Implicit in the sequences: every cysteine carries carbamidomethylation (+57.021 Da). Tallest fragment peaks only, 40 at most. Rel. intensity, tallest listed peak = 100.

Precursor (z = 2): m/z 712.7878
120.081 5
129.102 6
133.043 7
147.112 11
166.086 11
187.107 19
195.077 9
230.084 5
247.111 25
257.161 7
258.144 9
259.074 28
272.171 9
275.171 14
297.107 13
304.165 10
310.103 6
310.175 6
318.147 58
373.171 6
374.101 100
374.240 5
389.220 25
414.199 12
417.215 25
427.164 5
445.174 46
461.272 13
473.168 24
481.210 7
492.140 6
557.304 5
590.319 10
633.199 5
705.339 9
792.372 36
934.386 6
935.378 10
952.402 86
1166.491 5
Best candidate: (pyro)-QM(ox)DVCSDESVQK
Probability: 99%
Not ruled out: none
Chemical formula: C55H89N15O25S2
Calculated mass: 1423.5595 Da
Precursor mass error: +1.1 ppm
Intensity explained: 68%
Backbone bonds with an ion: 10 of 11
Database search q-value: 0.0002
Matched peaks:
374.101  b3
952.402  y8
445.174  a4
792.372  y7
259.074  b2
473.168  b4
187.107  internal SV
275.171  y2
461.272  y4
147.112  y1
590.319  y5
935.378  y8-NH3
705.339  y6
258.144  y2-NH3
195.077  b2-CH4SO
133.043  imm. C(cam)
257.161  y2-H2O
492.140  internal CSDE
934.386  y8-H2O
129.102  y1-H2O
310.103  b3-CH4SO
1166.491  y10
374.240  y3
633.199  b5

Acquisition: For digestion, trypsin was used. Fragmentation was carried out by HCD.